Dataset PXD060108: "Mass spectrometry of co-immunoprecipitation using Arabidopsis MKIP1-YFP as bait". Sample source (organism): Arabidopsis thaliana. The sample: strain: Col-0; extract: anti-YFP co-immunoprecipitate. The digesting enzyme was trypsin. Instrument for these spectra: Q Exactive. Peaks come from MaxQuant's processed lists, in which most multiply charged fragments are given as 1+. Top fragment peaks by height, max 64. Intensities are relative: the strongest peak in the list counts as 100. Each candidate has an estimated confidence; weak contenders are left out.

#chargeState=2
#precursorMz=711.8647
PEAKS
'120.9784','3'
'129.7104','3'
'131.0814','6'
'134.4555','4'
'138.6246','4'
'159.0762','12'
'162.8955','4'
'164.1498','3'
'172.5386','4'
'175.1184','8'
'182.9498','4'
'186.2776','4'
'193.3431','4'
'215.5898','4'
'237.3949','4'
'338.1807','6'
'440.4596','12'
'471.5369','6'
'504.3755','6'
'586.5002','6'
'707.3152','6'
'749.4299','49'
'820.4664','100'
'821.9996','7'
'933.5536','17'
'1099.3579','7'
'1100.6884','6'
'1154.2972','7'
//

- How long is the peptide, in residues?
  13 residues in total.

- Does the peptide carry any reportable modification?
  Negative.

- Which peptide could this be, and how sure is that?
  SAEDSIAAQVLYR
Assignment confidence: 0.99
Close rivals: n/a

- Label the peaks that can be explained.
  131.0814 = a2 | 159.0762 = b2 | 175.1184 = y1 | 338.1807 = y2 | 749.4299 = y6 | 820.4664 = y7 | 933.5536 = y8